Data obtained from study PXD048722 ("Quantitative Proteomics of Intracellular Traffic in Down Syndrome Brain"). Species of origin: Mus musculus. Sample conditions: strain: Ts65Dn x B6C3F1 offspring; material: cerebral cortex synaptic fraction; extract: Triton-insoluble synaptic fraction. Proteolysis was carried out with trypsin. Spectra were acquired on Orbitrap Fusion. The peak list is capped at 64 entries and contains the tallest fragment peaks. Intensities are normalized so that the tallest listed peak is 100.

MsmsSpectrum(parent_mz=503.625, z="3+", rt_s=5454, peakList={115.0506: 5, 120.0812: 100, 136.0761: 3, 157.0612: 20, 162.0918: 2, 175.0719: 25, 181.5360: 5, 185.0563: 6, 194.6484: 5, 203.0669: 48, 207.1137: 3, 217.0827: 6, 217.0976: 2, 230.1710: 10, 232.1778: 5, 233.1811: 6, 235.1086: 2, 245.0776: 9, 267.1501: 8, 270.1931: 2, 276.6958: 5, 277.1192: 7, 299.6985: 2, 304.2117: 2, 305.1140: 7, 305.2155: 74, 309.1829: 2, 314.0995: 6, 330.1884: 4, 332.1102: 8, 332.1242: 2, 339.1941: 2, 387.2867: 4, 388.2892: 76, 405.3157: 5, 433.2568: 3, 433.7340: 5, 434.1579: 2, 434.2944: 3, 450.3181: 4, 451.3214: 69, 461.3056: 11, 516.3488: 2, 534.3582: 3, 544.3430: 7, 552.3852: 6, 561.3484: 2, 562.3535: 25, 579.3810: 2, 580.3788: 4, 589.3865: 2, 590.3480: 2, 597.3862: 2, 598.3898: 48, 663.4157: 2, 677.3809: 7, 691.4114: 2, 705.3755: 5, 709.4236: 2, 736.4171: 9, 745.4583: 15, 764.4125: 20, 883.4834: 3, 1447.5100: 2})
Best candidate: SDEK(tmtpro)FFK(tmtpro)
Estimated probability: 98%
Modified residues: a TMTpro tag on K4 and a TMTpro tag on K7
Formula: C58[13C]14H111N11[15N]4O19
Calculated monoisotopic mass: 1507.8532 Da
Explained intensity: 67%
Bond coverage: 5 of 6
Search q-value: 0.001
Source protein: Inactive dipeptidyl peptidase 10 (Dpp10, Q6NXK7)
Residues: 664-670
Species: Mus musculus
Observed mass: 1507.853 Da
Peak annotations: immonium F = 120.0812 | a2 = 175.0719 | b2-H2O = 185.0563 | b2 = 203.0669 | int DE-CO = 217.0827 | int DE = 245.0776 | y2 2+ = 299.6985 | intact tag = 305.2155 | b3-H2O = 314.0995 | b3 = 332.1102 | y1-NH3 = 434.2944 | y1 = 451.3214 | int EK(tmtpro)-CO = 534.3582 | int EK(tmtpro)-H2O = 544.3430 | int EK(tmtpro) = 562.3535 | y2-H2O = 580.3788 | y4 2+ = 589.3865 | y2 = 598.3898 | int DEK(tmtpro) = 677.3809 | int EK(tmtpro)F-H2O = 691.4114 | int EK(tmtpro)F = 709.4236 | a4 = 736.4171 | y3 = 745.4583 | b4 = 764.4125